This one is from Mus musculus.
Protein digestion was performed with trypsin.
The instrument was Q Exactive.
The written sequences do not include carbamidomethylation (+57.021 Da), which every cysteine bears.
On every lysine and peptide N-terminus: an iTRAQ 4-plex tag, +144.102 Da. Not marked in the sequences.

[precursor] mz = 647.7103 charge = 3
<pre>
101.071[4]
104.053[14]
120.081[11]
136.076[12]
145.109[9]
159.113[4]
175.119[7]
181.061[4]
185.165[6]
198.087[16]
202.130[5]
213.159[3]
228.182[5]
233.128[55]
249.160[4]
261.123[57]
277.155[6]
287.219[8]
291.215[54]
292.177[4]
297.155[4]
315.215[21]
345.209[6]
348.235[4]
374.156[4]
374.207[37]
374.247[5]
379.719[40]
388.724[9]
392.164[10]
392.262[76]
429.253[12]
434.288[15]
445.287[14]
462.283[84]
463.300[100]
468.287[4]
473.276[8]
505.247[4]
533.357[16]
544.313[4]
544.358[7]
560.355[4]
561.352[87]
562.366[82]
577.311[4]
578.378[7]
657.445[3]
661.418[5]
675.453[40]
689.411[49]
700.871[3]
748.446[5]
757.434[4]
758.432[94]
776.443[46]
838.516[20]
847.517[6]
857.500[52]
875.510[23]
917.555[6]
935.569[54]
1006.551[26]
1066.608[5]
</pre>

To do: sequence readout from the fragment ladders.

Precursor at m/z 647.7103 and 3+, hence neutral mass 1940.109 Da.

Stepping through the y ions from the C-terminus, beginning from water plus a proton (19.018):
y1 291.215: +272.197 = K(+144.10)
y2 392.262: +101.047 = T
y3 463.300: +71.038 = A
y4 562.366: +99.066 = V
y5 675.453: +113.087 = L/I
y6 838.516: +163.063 = Y
y7 935.569: +97.053 = P
y8 1066.608: +131.039 = M
Step from the final y ion to the whole peptide (MH+): 874.51 = a gap, left open

b ions read from the N-terminal end; the starting point is a proton (1.007):
b1 202.130: +201.123 = G with the terminal +144.10
b2 315.215: +113.085 = L/I
b3 462.283: +147.068 = F
b4 561.352: +99.069 = V
b5 689.411: +128.059 = Q
b6 776.443: +87.032 = S
b7 875.510: +99.067 = V
b8 1006.551: +131.041 = M

Calculated mass 1940.105 Da; matched peptide GIFVQSVMPYLVATK. Telling L from I takes more than these masses.

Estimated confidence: 99%
Marked peaks: 291.22 = y1; 392.26 = y2; 463.30 = y3; 562.37 = y4; 675.45 = y5; 838.52 = y6; 935.57 = y7; 468.29 = y7++; 1066.61 = y8; 202.13 = b1; 315.22 = b2; 462.28 = b3; 561.35 = b4; 689.41 = b5; 776.44 = b6; 875.51 = b7; 1006.55 = b8; 445.29 = y3-H2O; 544.36 = y4-H2O; 657.45 = y5-H2O; 917.56 = y7-H2O; 758.43 = b6-H2O; 857.50 = b7-H2O; 287.22 = a2; 434.29 = a3; 533.36 = a4; 661.42 = a5; 748.45 = a6; 847.52 = a7; 185.17 = int(LV-CO); 213.16 = int(LV); 233.13 = int(PY-CO); 249.16 = int(YL-CO); 261.12 = int(PY); 277.16 = int(YL); 374.21 = int(PYL); 392.16 = int(MPY); 473.28 = int(PYLV); 505.25 = int(MPYL); 544.31 = int(PYLVA); 101.07 = imm(Q); 104.05 = imm(M); 120.08 = imm(F); 136.08 = imm(Y); 145.11 = tag ion